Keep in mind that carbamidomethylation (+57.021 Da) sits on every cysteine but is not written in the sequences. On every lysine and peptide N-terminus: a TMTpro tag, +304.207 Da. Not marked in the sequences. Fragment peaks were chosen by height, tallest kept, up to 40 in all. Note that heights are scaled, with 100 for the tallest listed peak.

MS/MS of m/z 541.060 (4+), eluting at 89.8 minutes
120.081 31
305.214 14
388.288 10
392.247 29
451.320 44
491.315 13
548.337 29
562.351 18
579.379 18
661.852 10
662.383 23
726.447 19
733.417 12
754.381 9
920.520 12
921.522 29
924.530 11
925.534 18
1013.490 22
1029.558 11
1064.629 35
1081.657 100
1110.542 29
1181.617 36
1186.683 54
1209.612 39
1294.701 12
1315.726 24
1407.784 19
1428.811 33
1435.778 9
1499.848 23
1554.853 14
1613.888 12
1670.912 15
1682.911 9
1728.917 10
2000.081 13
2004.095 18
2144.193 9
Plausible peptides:
#1 SVGNAIEPVILFQK plus a calcium ion in place of two protons (+37.947 Da), site not determined (90%)
Protein's organism: Rattus norvegicus
Peak annotations:
- 120.081: F immonium
- 305.214: cleaved tag
- 392.247: b1
- 451.320: y1
- 491.315: b2
- 548.337: b3
- 562.351: y2-NH3
- 579.379: y2
- 662.383: b4
- 726.447: y3
- 733.417: b5
- 1013.490: b7
- 1110.542: b8
- 1181.617: a9
- 1209.612: b9
- 1315.726: y8
- 1407.784: a11
- 1428.811: y9
- 1435.778: b11
- 1499.848: y10
- 1613.888: y11
- 1670.912: y12

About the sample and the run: Sample species: Rattus norvegicus. The sample: material: hippocampus; time: aged (70 weeks old at start); tmt mix: ethanol gavage and water gavage rats; fraction: 13. Proteolytic enzyme: trypsin. MS instrument: Q Exactive HF.